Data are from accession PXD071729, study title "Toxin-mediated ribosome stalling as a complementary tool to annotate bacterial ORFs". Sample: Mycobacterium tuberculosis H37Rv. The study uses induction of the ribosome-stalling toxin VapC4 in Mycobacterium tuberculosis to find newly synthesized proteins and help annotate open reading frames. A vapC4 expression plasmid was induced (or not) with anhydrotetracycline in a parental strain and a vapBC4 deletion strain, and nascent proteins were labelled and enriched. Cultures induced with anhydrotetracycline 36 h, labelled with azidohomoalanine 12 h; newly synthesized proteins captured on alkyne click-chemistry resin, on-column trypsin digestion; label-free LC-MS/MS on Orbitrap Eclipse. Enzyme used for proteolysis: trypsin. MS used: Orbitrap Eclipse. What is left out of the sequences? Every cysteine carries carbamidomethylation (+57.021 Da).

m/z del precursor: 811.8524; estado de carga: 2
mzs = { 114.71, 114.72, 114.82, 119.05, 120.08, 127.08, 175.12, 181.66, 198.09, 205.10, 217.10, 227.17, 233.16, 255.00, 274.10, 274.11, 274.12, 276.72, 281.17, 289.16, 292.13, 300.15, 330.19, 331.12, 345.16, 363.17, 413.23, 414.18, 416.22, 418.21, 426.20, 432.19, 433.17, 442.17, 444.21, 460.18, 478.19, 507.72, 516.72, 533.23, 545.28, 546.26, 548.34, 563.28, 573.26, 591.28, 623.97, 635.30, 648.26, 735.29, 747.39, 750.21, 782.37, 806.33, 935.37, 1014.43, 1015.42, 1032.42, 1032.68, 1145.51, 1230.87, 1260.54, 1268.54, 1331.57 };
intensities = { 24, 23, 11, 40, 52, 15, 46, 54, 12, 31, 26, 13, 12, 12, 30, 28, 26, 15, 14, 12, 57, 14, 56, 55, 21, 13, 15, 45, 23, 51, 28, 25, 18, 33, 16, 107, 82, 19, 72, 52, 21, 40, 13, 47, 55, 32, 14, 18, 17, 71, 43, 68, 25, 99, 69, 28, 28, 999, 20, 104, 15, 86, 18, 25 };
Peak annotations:
  175.12 y1+
  418.21 y3+
  533.23 y4+
  648.26 y5+
  735.29 y6+
  806.33 y7+
  935.37 y8+
  1032.42 y9+
  516.72 y9++
  1145.51 y10+
  573.26 y10++
  1260.54 y11+
  1331.57 y12+
  205.10 b2+
  292.13 b3+
  363.17 b4+
  478.19 b5+
  591.28 b6+
  1014.43 y9-H2O+
  507.72 y9-H2O++
  274.12 b3-H2O+
  345.16 b4-H2O+
  460.18 b5-H2O+
  563.28 a6+
  274.10 internal SAD
  300.15 internal ADL
  331.12 internal GSAD
  120.08 imm F
Best match: FGSADLPEASDDNER [99%]
Elemental formula: C66H99N19O29
Calculated monoisotopic mass: 1621.6856 Da
Precursor mass error: +2.9 ppm
Share of listed intensity explained: 73%
Backbone bonds with an ion: 12 of 14
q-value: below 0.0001
Protein: Phosphatidylserine decarboxylase proenzyme (psd, P9WHQ5)
Protein positions: 137-151
Taxon: Mycobacterium tuberculosis
Observed mass: 1621.690 Da